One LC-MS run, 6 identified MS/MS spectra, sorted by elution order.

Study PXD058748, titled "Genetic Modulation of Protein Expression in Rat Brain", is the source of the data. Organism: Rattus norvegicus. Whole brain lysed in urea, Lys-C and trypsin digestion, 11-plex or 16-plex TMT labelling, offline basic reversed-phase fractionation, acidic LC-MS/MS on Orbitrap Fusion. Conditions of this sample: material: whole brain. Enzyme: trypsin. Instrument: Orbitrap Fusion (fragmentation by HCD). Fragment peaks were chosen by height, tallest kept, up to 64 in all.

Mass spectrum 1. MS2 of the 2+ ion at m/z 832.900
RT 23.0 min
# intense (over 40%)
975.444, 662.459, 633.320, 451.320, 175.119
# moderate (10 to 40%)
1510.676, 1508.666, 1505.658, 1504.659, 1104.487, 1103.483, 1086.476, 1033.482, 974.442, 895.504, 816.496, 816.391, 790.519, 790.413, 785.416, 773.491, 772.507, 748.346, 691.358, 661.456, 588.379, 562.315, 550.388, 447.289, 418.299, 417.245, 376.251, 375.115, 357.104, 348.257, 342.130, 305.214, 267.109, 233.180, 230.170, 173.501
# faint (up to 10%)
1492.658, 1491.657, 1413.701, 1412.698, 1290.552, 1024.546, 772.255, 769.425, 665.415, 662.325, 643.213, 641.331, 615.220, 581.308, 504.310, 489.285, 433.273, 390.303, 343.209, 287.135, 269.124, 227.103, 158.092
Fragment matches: 175.119: y1 +R | 417.245: y3 +LE | 633.320: y5 +SE | 748.346: y6 +D | 974.442: y8 +PE | 1103.483: y9 +E | 376.251: b1 +[TMTpro]-A | 447.289: b2 +A | 562.315: b3 +D | 691.358: b4 +E | 158.092: y1-NH3 | 287.135: y2-NH3 | 348.257: a1 | 342.130: DEP internal | 305.214: intact tag
Best hit: [TMTpro]-AADEPEDSELER
Probability correct: 99%
Modified residues: a TMTpro tag on the N-terminus
Calculated monoisotopic mass: 1663.7862 Da
Neutral mass: 1663.785 Da

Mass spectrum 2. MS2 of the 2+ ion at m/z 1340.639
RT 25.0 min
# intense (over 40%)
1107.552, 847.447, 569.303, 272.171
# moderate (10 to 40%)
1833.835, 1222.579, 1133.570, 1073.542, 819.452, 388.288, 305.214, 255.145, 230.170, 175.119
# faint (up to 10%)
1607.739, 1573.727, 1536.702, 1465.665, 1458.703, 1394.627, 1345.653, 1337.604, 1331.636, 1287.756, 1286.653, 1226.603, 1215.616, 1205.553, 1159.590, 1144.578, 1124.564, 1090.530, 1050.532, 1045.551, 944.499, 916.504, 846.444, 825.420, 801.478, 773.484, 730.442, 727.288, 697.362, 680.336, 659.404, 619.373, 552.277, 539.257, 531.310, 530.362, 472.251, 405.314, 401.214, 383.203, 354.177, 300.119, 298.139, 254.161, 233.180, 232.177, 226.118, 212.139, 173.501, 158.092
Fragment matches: 175.119: y1 +R | 272.171: y2 +P | 401.214: y3 +E | 472.251: y4 +A | 569.303: y5 +P | 697.362: y6 +Q | 825.420: y7 +Q | 1050.532: y9 +PQ | 1107.552: y10 +G | 1222.579: y11 +D | 1337.604: y12 +D | 1394.627: y13 +G | 1465.665: y14 +A | 1536.702: y15 +A | 1607.739: y16 +A | 1833.835: y18 +PE | 1133.570: y19++ +K[TMTpro] | 1226.603: y21++ +AD | 300.119: b3 +[Acetyl]-ADA | 847.447: b5 +DK[TMTpro] | 944.499: b6 +P | 1073.542: b7 +E | 1144.578: b8 +A | 1215.616: b9 +A | 1286.653: b10 +A | 1458.703: b12 +GD | 1573.727: b13 +D | 158.092: y1-NH3 | 254.161: y2-H2O | 255.145: y2-NH3 | 383.203: y3-H2O | 552.277: y5-NH3 | 680.336: y6-NH3 | 1090.530: y10-NH3 | 1205.553: y11-NH3 | 1124.564: y19-H2O++ | 819.452: a5 | 916.504: a6 | 1045.551: a7 | 1331.636: precursor-H2O++ | 226.118: PQ internal | 298.139: PEA internal | 354.177: PQQ internal | 530.362: K[TMTpro]P internal | 619.373: ADK[TMTpro] internal | 659.404: K[TMTpro]PE internal | 730.442: K[TMTpro]PEA internal | 305.214: intact tag
Best hit: [Acetyl]-ADADK[TMTpro]PEAAAGDDGPQQQPAEPR
Probability correct: 99%
Modified residues: acetylation on the N-terminus and a TMTpro tag on K5
Calculated monoisotopic mass: 2679.2697 Da
Neutral mass: 2679.263 Da

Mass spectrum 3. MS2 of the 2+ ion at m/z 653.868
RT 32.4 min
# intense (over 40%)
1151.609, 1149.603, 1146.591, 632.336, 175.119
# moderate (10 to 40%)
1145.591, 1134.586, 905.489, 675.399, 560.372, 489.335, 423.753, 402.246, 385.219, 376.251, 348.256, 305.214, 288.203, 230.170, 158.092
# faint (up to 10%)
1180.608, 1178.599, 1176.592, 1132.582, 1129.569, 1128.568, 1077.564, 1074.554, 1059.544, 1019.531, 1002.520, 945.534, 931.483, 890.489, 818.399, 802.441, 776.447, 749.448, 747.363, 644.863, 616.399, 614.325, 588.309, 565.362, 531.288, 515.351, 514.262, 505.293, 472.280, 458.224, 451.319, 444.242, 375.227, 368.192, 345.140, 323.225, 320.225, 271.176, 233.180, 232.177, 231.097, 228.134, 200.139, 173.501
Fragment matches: 175.119: y1 +R | 288.203: y2 +L | 402.246: y3 +N | 531.288: y4 +E | 632.336: y5 +T | 747.363: y6 +D | 818.399: y7 +A | 931.483: y8 +L | 376.251: b1 +[TMTpro]-A | 489.335: b2 +L | 560.372: b3 +A | 675.399: b4 +D | 776.447: b5 +T | 905.489: b6 +E | 1019.531: b7 +N | 158.092: y1-NH3 | 271.176: y2-NH3 | 385.219: y3-NH3 | 514.262: y4-NH3 | 614.325: y5-H2O | 348.256: a1 | 644.863: precursor-H2O++ | 200.139: NL-CO internal | 228.134: NL internal | 231.097: TE internal | 345.140: TEN internal | 458.224: TENL internal | 305.214: intact tag
Best hit: [TMTpro]-ALADTENLR
Probability correct: 99%
Modified residues: a TMTpro tag on the N-terminus
Calculated monoisotopic mass: 1305.7213 Da
Neutral mass: 1305.721 Da

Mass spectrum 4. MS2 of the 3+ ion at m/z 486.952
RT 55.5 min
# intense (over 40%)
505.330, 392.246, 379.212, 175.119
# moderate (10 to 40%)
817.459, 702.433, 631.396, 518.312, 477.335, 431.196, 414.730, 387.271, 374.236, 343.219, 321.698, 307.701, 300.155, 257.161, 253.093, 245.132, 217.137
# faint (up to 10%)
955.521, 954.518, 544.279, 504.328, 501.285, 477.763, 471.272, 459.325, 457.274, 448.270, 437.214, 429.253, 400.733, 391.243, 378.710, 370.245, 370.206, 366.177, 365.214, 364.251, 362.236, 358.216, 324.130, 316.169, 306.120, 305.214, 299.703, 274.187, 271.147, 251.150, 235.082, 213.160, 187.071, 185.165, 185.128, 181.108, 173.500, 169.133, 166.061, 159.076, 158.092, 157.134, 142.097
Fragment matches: 175.119: y1 +R | 274.187: y2 +V | 387.271: y3 +I | 518.312: y4 +M | 631.396: y5 +I | 702.433: y6 +A | 817.459: y7 +D | 954.518: y8 +H | 477.763: y8++ | 392.246: b1 +[TMTpro]-S | 505.330: b2 +L | 321.698: b3++ +H | 379.212: b4++ +D | 414.730: b5++ +A | 471.272: b6++ +I | 158.092: y1-NH3 | 257.161: y2-NH3 | 370.245: y3-NH3 | 501.285: y4-NH3 | 370.206: b4-H2O++ | 364.251: a1 | 477.335: a2 | 157.134: AI-CO internal | 159.076: DA-CO internal | 185.128: AI internal | 185.165: IV-CO internal | 187.071: DA internal | 213.160: IV internal | 217.137: IM-CO internal | 245.132: IM internal | 251.150: LH internal | 253.093: HD internal | 300.155: DAI internal | 316.169: AIM internal | 324.130: HDA internal | 358.216: IMI internal | 366.177: LHD internal | 429.253: AIMI internal | 431.196: DAIM internal | 437.214: LHDA internal | 305.214: intact tag
Best hit: [TMTpro]-SLHDAIMIVR
Probability correct: 99%
Modified residues: a TMTpro tag on the N-terminus
Calculated monoisotopic mass: 1457.8349 Da
Neutral mass: 1457.834 Da

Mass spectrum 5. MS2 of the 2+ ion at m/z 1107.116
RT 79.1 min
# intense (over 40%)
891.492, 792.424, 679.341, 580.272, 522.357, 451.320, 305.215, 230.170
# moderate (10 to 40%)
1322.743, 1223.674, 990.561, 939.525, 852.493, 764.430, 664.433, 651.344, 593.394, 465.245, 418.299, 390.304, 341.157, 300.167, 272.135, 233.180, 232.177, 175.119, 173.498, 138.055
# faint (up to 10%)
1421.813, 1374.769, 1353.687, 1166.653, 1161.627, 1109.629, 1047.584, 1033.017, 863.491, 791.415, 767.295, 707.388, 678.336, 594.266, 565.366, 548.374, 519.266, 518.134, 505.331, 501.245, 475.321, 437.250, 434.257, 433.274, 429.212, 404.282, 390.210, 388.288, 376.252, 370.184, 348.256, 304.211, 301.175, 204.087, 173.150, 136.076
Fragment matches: 451.320: y1 +K[TMTpro] | 522.357: y2 +A | 593.394: y3 +A | 664.433: y4 +A | 852.493: y6 +GM | 939.525: y7 +S | 1109.629: y9 +GI | 1166.653: y10 +G | 1223.674: y11 +G | 1322.743: y12 +V | 1421.813: y13 +V | 465.245: b1 +[TMTpro]-C[Carbamidomethyl] | 580.272: b2 +D | 679.341: b3 +V | 792.424: b4 +I | 891.492: b5 +V | 990.561: b6 +V | 1047.584: b7 +G | 1161.627: b9 +GG | 505.331: y2-NH3 | 437.250: a1 | 651.344: a3 | 764.430: a4 | 305.215: intact tag
Best hit: [TMTpro]-C[Carbamidomethyl]DVIVVGGGISGMAAAK[TMTpro]
Probability correct: 99%
Modified residues: a TMTpro tag on the N-terminus, carbamidomethylation on C1 and a TMTpro tag on K17
Calculated monoisotopic mass: 2212.2205 Da
Neutral mass: 2212.217 Da

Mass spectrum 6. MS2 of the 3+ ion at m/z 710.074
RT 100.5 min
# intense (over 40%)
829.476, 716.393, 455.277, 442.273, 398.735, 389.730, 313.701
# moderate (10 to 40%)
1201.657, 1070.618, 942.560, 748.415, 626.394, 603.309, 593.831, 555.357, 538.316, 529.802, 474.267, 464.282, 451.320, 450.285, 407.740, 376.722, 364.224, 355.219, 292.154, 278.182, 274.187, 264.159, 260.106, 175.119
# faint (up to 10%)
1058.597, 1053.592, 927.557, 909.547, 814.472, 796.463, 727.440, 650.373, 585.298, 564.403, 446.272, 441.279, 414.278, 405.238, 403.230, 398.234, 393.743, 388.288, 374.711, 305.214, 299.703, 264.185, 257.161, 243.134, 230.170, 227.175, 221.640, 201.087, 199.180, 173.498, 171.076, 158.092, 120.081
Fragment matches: 175.119: y1 +R | 274.187: y2 +V | 403.230: y3 +E | 474.267: y4 +A | 603.309: y5 +E | 716.393: y6 +L | 829.476: y7 +L | 942.560: y8 +L | 1070.618: y9 +Q | 1201.657: y10 +M | 442.273: b1 +[TMTpro]-H | 221.640: b1++ | 555.357: b2 +L | 278.182: b2++ | 626.394: b3 +A | 313.701: b3++ | 727.440: b4 +T | 364.224: b4++ | 814.472: b5 +S | 407.740: b5++ | 927.557: b6 +L | 464.282: b6++ | 1058.597: b7 +M | 529.802: b7++ | 593.831: b8++ +Q | 650.373: b9++ +L | 158.092: y1-NH3 | 257.161: y2-NH3 | 585.298: y5-H2O | 1053.592: y9-NH3 | 355.219: b4-H2O++ | 796.463: b5-H2O | 398.735: b5-H2O++ | 909.547: b6-H2O | 455.277: b6-H2O++ | 414.278: a1 | 199.180: LL-CO internal | 201.087: EA internal | 227.175: LL internal | 243.134: LE internal | 260.106: MQ internal | 305.214: intact tag
Best hit: [TMTpro]-HLATSLMQLLLEAEVR
Probability correct: 99%
Modified residues: a TMTpro tag on the N-terminus
Calculated monoisotopic mass: 2127.2047 Da
Neutral mass: 2127.200 Da